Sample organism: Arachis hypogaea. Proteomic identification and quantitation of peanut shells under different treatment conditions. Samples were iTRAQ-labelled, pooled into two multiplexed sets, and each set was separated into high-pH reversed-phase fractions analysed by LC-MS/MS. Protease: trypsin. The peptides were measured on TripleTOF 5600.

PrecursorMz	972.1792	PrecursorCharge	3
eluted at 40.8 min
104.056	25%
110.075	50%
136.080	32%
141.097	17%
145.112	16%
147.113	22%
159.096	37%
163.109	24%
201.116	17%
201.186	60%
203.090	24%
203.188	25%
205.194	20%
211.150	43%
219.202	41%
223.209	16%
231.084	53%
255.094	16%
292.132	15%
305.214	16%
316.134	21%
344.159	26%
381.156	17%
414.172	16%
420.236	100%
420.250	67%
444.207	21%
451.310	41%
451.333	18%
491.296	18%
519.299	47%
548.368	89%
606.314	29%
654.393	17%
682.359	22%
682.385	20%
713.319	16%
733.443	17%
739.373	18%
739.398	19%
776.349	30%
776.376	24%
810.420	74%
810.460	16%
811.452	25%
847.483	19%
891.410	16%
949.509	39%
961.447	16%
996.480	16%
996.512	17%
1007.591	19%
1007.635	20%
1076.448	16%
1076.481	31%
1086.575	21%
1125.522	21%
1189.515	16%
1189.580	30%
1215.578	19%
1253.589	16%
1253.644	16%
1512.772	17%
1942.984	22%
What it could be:
1) [iTRAQ8plex]-DVYGAWEQYLGLEHTDNAPK[iTRAQ8plex], very strong, 99%
Mods: an iTRAQ 8-plex tag on the N-terminus and an iTRAQ 8-plex tag on K20
Molecular formula: C118[13C]14H196N32[15N]2O40
Monoisotopic mass: 2913.4758 Da
Error: +13.7 ppm
Share of listed intensity explained: 31%
Bonds covered: 13 of 19
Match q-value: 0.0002
Observed mass: 2913.516 Da
Identified fragments:
451.31	y1
548.37	y2
733.44	y4
949.51	y6
1086.58	y7
420.24	b1
519.30	b2
682.36	b3
739.40	b4
810.42	b5
996.51	b6
1125.52	b7
1253.59	b8
1189.58	y18-H2O++